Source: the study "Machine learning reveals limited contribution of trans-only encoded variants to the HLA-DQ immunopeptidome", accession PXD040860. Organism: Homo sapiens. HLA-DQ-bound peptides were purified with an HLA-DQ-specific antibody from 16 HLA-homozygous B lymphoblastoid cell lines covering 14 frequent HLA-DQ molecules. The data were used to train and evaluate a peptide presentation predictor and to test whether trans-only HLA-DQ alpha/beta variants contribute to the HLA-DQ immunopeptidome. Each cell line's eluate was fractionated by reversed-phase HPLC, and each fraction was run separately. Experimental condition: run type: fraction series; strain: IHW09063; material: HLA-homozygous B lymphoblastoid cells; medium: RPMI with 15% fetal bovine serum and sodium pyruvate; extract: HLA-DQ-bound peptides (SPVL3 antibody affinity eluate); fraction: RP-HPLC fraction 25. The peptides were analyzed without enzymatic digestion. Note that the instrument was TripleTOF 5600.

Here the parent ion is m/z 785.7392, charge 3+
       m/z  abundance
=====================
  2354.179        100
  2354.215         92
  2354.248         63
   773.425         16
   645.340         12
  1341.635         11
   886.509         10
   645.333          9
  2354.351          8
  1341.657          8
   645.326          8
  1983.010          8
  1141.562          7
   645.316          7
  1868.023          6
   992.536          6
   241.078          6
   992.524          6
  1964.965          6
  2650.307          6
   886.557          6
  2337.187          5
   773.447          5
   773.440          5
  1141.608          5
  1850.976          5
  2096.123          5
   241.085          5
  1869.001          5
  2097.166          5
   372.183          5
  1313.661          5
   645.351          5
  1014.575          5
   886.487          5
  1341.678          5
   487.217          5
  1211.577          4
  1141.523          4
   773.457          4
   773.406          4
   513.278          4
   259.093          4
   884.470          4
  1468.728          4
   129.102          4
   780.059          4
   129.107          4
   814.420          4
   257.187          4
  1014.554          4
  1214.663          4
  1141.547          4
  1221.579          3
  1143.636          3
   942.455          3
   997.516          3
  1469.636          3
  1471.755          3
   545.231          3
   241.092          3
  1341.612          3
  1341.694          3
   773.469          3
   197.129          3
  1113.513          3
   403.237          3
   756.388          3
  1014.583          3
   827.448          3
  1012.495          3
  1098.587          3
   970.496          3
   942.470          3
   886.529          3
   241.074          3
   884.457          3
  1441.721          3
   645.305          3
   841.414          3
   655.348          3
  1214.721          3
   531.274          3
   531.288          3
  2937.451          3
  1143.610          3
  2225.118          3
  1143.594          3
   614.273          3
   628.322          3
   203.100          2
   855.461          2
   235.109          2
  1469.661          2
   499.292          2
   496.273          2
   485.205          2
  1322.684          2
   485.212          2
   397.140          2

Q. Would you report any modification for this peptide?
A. Yes, this peptide carries acetylation on the N-terminus.

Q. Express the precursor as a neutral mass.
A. 2354.196 Da, which is the difference m/z − 1.00728 multiplied by 3.

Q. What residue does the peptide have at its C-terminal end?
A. Aspartate, i.e. D.

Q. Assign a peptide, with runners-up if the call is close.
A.
- [Acetyl]-SELDQLRQEAEQLKNQIRD (prob. 0.99)

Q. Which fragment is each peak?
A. 241.09 = b2-H2O+; 259.09 = b2+; 372.18 = b3+; 403.24 = y3+; 487.22 = b4+; 499.29 = y8-NH3++; 513.28 = y4-H2O+; 531.29 = y4+; 628.32 = y5-NH3+; 645.33 = y5+; 756.39 = y6-NH3+; 773.43 = y6+; 780.06 = precursor-NH3+++; 814.42 = y13++; 884.46 = b7+; 886.51 = y7+; 992.52 = y16++; 997.52 = y8-NH3+; 1012.50 = b8+; 1014.58 = y8+; 1141.55 = b9+; 1143.61 = y9+; 1214.66 = y10+; 1341.64 = b11+; 1469.66 = b12+; 1471.76 = y12+; 1850.98 = y15-H2O+; 1869.00 = y15+; 2097.17 = y17+

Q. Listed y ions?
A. y3, y4, y5, y6, y7, y8, y9, y10, y12, y13, y15, y16 and y17.

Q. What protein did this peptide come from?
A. Guanine nucleotide-binding protein G(I)/G(S)/G(T) subunit beta-1 (GNB1, P62873), residues 2 to 20.

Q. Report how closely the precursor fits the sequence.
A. A theoretical m/z of 785.7348 puts the error at +5.6 ppm.

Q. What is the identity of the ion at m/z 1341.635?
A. m/z 1341.635: b11+, the first 11 residues (SELDQLRQEAE), charge 1+.